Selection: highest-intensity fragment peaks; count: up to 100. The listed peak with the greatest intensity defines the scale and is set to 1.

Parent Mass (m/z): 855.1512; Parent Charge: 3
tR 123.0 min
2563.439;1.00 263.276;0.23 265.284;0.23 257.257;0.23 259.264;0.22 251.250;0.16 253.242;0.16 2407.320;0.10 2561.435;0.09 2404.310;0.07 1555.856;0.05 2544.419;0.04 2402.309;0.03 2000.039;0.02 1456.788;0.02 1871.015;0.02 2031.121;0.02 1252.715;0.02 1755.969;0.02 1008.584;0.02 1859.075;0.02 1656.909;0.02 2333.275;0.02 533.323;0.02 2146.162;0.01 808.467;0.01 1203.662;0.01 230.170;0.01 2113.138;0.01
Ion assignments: b2 = 533.323; y4 = 808.467; y6 = 1008.584; b6 = 1252.715; b8 = 1456.788; b9 = 1555.856; b10 = 1656.909; b11 = 1755.969; y11 = 1859.075; b12 = 1871.015; b13 = 2000.039; y13 = 2031.121; b14 = 2113.138; y14 = 2146.162; precursor = 2563.439
Top candidate: [TMTpro]-IDGDK[TMTpro]DGFVTVDELK[TMTpro]
Chance of being right: 90%
Mods: a TMTpro tag on the N-terminus, a TMTpro tag on K5 and a TMTpro tag on K15
Precursor mass error: -1.8 ppm
Matched intensity: 44%
Backbone bonds with an ion: 11 of 14
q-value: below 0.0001
Neutral mass: 2562.432 Da

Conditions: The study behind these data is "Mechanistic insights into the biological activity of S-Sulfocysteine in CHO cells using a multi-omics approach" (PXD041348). Species: Cricetulus griseus. Protease: trypsin. The instrument used was timsTOF Pro.